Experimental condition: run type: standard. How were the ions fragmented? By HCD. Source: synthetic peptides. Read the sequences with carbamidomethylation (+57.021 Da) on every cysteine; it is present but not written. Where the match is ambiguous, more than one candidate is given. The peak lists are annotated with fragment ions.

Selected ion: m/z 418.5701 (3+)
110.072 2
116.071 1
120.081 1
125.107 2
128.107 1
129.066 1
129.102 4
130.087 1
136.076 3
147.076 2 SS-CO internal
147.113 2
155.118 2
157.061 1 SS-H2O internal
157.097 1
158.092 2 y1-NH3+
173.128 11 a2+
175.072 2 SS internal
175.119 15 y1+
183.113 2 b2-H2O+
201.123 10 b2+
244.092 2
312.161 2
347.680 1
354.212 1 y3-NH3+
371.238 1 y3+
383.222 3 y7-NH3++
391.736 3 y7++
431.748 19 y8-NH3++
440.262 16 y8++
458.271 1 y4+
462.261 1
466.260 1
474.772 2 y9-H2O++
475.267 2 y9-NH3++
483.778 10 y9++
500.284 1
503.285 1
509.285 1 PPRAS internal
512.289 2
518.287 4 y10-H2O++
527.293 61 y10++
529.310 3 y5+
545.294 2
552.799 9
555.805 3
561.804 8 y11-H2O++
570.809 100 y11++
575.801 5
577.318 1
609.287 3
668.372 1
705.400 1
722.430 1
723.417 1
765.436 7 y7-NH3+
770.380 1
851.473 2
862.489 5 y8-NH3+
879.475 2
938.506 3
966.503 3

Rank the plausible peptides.
LSSSPPRASPVR - 0.99

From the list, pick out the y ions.
y1, y3, y4, y5, y7, y8, y9, y10 and y11.